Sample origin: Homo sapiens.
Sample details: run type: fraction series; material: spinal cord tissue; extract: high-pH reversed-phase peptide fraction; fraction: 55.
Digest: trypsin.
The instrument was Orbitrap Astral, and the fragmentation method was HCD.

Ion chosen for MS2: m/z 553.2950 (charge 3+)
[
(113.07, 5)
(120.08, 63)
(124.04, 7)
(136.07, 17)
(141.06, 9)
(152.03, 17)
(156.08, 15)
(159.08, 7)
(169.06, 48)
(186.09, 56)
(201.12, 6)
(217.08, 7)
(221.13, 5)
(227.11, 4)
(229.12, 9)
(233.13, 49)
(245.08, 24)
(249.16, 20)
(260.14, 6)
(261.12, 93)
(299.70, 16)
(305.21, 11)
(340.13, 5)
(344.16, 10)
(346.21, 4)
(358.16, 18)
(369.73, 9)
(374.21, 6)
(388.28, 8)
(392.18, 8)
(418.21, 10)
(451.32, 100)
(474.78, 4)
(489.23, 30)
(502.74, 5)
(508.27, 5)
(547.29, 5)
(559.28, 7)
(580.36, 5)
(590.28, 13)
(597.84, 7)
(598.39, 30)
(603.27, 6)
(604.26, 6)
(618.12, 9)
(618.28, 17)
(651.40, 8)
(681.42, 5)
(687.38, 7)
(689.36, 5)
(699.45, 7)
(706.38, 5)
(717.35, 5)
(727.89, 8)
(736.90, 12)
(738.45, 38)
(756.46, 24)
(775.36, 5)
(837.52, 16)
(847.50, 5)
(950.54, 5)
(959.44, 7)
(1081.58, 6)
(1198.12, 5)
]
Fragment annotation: 451.32 -> y_1 +K[TMTpro] | 598.39 -> y_2 +F | 299.70 -> y_2²⁺ | 756.46 -> y_4 +GT | 736.90 -> y_10²⁺ | 186.09 -> b_2 +GQ | 559.28 -> b_5 +PYI | 959.44 -> b_9 | 681.42 -> y_3-H2O | 738.45 -> y_4-H2O | 369.73 -> y_4-H2O²⁺ | 837.52 -> y_5-H2O | 1081.58 -> y_7-H2O | 597.84 -> y_8-H2O²⁺ | 727.89 -> y_10-H2O²⁺ | 169.06 -> b_2-NH3 | 547.29 -> parent-H2O³⁺ | 141.06 -> int. GT-H2O | 159.08 -> int. GT | 201.12 -> int. ID-CO | 217.08 -> int. DE-CO | 229.12 -> int. ID | 233.13 -> int. PY-CO | 245.08 -> int. DE | 261.12 -> int. PY | 358.16 -> int. IDE | 374.21 -> int. PYI | 392.18 -> int. YID | 489.23 -> int. PYID | 618.28 -> int. PYIDE | 120.08 -> imm(F) | 136.07 -> imm(Y) | 305.21 -> tag ion
Peptide call: GQPYIDEVGTFK[TMTpro], probability 0.99
Modifications: a TMTpro tag on K12
Chemical formula: C70[13C]7H117N15[15N]2O23
Theoretical neutral mass: 1656.8684 Da
Matched intensity: 77%
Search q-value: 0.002
Taxon: Homo sapiens
Measured neutral mass: 1656.863 Da